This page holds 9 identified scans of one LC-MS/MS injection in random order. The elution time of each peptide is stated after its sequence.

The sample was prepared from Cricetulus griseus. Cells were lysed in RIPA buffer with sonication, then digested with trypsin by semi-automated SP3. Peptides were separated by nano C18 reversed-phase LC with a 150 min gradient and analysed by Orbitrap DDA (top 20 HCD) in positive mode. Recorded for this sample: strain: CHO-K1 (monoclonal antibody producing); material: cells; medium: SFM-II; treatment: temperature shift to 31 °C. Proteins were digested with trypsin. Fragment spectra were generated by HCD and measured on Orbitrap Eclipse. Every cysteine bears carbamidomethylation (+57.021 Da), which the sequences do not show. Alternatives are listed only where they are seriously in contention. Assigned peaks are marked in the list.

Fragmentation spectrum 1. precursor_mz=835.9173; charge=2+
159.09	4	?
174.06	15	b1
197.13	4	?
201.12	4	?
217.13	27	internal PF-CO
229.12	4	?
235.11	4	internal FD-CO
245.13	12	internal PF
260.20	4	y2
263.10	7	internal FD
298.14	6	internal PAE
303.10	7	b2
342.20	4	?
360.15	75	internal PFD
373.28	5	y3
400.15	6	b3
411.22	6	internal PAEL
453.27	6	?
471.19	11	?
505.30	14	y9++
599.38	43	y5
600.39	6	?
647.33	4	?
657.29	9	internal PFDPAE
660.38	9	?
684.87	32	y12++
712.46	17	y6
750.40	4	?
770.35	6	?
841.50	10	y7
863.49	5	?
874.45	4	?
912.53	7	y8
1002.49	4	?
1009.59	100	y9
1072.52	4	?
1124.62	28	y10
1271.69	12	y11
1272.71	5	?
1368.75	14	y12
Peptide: (ac)-MEPFDPAELPELLK [very strong]
Elution time: 141.6 minutes

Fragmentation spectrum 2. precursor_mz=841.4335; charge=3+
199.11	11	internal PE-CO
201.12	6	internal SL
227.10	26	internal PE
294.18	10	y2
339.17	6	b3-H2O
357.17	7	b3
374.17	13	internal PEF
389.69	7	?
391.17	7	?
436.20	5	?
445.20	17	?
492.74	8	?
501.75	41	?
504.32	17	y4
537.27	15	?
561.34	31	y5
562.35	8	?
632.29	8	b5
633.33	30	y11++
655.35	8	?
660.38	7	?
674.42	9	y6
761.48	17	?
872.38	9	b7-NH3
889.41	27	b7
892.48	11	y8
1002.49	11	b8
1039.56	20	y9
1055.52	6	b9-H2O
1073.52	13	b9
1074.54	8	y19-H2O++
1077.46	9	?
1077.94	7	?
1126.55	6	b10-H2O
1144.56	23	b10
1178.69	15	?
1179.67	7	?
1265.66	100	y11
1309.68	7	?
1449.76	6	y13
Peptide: QDIFQEQLAAIPEFMSLGPLFK [very strong]
Elution time: 141.8 minutes

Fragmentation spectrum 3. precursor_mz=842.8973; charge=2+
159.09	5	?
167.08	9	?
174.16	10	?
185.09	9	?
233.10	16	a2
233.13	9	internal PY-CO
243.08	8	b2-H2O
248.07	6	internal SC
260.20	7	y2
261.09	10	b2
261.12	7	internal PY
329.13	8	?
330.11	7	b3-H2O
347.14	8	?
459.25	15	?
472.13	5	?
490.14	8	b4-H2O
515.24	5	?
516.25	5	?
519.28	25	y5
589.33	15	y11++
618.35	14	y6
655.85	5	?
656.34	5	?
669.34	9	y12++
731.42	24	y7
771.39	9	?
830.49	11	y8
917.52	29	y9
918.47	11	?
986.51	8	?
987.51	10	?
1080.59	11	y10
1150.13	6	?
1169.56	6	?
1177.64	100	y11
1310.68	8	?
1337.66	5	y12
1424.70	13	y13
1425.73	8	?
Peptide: EMSCPYSVLVSGDIK [very strong]
Elution time: 91.9 minutes

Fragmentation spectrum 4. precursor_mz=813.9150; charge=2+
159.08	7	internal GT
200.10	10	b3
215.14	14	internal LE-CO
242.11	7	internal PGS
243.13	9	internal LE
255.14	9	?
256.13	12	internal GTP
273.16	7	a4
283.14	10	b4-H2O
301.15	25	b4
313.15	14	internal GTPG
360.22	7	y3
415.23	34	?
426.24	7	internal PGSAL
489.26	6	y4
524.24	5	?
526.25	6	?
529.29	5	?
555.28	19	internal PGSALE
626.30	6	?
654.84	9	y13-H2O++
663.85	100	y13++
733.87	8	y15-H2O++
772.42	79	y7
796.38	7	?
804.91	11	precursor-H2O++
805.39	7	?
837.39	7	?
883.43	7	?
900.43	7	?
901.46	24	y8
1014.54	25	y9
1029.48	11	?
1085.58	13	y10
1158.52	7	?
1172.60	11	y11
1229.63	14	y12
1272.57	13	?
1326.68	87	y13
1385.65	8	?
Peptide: AAGTPGSALEPSVENVK [very strong]
Elution time: 61.0 minutes

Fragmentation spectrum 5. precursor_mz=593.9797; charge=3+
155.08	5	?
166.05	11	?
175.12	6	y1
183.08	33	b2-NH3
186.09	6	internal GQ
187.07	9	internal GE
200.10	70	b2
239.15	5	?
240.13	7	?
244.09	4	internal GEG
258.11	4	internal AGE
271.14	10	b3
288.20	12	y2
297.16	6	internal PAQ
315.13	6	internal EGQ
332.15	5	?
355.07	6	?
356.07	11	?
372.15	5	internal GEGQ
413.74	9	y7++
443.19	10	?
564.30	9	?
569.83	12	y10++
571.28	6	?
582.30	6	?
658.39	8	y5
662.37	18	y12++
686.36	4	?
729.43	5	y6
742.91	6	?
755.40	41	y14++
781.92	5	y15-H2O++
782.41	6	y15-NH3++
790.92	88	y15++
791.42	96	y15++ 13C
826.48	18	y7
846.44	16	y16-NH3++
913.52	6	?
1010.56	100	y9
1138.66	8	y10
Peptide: AQAGEGQKPSPAQLELR [very strong]
Elution time: 47.2 minutes

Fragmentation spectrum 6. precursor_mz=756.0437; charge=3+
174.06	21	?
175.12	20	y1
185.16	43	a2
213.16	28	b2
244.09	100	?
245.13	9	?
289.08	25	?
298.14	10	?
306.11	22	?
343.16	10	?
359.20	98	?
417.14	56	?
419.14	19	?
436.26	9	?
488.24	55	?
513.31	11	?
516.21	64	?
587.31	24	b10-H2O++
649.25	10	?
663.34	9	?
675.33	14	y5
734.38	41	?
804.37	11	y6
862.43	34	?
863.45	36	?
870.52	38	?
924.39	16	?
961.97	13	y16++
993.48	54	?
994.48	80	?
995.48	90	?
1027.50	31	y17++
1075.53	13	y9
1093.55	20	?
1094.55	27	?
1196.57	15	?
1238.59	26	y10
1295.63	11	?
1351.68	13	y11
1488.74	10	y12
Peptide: LVMASLYHIYSALEEEIER [strong]
Elution time: 132.3 minutes

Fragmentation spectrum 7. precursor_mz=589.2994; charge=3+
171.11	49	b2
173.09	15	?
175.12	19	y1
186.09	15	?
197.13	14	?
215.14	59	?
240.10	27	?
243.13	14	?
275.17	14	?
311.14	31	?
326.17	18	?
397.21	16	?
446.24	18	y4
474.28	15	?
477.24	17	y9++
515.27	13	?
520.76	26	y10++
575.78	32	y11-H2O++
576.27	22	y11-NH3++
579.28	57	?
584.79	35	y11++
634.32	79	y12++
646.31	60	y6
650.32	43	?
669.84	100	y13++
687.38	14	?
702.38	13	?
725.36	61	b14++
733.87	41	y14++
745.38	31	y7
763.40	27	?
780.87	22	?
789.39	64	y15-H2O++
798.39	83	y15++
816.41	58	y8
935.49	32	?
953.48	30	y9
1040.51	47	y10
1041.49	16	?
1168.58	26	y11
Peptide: GIEQAVQSHAVAEEAAR [very strong]
Likely co-fragmented peptide: EITALAPSTM(ox)K, charge 2, m/z 589.31; its peaks: 243.13 [b2], 579.28 [y5], 650.32 [y6], 763.40 [y7], 935.49 [y9]
Elution time: 54.3 minutes

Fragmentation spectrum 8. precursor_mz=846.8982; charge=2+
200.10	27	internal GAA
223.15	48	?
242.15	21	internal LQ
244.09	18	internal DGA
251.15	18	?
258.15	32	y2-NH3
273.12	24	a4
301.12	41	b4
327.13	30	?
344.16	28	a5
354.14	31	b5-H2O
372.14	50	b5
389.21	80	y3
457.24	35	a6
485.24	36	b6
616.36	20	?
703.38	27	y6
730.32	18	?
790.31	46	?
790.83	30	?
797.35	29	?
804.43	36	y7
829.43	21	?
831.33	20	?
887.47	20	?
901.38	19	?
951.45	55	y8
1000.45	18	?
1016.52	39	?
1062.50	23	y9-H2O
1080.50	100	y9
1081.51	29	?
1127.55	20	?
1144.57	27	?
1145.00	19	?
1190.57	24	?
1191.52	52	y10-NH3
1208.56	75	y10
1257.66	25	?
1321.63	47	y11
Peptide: GDGAALQEM(ox)TSNINQK [strong]
Elution time: 66.3 minutes

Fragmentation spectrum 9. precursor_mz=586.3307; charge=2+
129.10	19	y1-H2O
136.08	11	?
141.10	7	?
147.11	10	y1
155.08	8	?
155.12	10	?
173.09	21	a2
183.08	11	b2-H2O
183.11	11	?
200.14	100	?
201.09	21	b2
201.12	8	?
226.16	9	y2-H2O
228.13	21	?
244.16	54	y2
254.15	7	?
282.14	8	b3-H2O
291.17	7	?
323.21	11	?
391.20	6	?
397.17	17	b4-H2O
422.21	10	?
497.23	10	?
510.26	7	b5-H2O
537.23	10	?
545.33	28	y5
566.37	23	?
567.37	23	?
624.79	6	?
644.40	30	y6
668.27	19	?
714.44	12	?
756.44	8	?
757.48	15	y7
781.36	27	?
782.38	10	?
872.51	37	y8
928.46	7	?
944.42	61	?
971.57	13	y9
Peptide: EAVDLVTSLPK [very strong]
Likely co-fragmented peptide: NIYLMDMSGK, charge 2, m/z 586.28; its peaks: 228.13 [b2], 291.17 [y3], 391.20 [b3], 422.21 [y4], 537.23 [y5], 668.27 [y6], 944.42 [y8]
Elution time: 79.8 minutes